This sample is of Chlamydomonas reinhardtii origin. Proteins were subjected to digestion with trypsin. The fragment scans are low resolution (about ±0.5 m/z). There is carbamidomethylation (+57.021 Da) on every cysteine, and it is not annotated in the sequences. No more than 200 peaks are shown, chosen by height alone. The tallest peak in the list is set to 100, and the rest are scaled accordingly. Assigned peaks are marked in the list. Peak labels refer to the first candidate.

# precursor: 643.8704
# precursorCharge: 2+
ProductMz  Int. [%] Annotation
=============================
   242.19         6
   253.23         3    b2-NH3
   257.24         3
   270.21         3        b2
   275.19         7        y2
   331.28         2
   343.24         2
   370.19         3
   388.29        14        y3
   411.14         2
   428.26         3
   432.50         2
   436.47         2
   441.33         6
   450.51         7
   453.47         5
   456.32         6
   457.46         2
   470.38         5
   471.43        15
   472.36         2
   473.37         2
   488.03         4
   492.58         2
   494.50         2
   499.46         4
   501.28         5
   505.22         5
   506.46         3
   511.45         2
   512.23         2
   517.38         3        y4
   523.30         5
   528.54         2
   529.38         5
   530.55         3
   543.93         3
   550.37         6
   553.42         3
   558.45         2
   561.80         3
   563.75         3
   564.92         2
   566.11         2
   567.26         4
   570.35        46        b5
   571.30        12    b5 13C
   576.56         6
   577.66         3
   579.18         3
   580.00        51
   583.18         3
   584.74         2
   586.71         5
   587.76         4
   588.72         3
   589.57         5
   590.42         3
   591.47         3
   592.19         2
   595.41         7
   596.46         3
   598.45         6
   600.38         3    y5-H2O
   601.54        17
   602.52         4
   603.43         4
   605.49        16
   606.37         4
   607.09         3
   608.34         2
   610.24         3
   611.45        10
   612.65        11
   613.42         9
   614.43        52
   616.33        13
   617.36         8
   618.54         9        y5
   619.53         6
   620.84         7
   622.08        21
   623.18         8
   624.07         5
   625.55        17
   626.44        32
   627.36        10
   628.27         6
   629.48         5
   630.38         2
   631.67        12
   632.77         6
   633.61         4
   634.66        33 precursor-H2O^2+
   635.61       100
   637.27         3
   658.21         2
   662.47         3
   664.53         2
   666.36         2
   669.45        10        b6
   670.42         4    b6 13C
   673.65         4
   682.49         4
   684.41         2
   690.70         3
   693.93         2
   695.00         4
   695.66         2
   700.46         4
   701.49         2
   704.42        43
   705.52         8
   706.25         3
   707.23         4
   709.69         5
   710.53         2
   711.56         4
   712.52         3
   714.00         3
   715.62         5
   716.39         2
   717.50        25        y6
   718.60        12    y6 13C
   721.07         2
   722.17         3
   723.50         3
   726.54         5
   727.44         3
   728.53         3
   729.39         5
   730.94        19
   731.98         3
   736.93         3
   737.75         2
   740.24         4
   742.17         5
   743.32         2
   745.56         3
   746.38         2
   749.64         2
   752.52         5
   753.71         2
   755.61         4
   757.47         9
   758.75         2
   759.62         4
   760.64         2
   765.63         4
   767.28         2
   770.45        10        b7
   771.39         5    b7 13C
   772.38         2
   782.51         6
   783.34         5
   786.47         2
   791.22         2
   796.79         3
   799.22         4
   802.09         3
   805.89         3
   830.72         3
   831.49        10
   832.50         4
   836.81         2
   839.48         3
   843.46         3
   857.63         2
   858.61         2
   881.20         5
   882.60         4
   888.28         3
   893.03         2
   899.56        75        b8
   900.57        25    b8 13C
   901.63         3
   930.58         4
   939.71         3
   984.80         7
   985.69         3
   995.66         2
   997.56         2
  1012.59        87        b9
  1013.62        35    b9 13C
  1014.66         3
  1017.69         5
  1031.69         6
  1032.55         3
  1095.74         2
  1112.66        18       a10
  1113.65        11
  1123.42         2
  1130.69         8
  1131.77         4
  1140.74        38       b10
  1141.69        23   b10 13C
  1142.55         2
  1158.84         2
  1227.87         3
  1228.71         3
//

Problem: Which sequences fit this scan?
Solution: LRANDVTELKK [0.99]

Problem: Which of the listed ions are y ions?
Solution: y2, y3, y4, y5 and y6.